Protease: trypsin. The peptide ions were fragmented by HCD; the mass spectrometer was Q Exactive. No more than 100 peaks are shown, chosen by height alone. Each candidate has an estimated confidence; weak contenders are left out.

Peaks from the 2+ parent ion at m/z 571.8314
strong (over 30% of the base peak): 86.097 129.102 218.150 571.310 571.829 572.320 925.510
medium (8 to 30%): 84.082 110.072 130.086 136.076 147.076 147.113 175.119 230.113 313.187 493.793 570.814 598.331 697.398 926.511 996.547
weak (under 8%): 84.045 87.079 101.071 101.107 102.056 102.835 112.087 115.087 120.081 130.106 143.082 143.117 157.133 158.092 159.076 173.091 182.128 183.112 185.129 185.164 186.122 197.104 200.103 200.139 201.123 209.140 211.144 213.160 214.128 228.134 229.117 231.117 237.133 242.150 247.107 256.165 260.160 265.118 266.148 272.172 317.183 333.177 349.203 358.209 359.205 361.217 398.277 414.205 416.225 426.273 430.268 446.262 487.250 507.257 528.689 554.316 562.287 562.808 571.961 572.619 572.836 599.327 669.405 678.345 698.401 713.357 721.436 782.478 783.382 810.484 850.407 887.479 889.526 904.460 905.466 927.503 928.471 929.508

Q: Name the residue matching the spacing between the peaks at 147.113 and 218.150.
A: The spacing of 71.037 matches alanine (A), whose residue mass is 71.037.

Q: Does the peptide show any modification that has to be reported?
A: No modification to report.

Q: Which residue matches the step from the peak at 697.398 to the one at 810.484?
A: Gap: 113.086 | Match: leucine or isoleucine (L/I) | Residue mass: 113.084

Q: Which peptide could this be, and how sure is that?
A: GRAEALVLDAK
Certainty: 99%
Runners-up: none found

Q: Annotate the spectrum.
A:
- y1 +K, 147.113
- y2 +A, 218.150
- y3 +D, 333.177
- y4 +L, 446.262
- b2 +GR, 214.128
- b4 +AE, 414.205
- b6 +AL, 598.331
- b7 +V, 697.398
- b7(2+), 349.203
- b8 +L, 810.484
- b9 +D, 925.510
- b10 +A, 996.547
- y1-18, 129.102
- y1-17, 130.086
- y2-18, 200.139
- y2-17, 201.123
- b2-17, 197.104
- a7, 669.405
- precursor(2+), 571.829
- Imm-E-18, 84.045
- Imm-K-17, 84.082
- Imm-L/I, 86.097
- Imm-K, 101.107
- Imm-E, 102.056
- Imm-R-17, 112.087
- y1-18 isotope, 130.106
- b7 isotope, 698.401
- b9 isotope, 926.511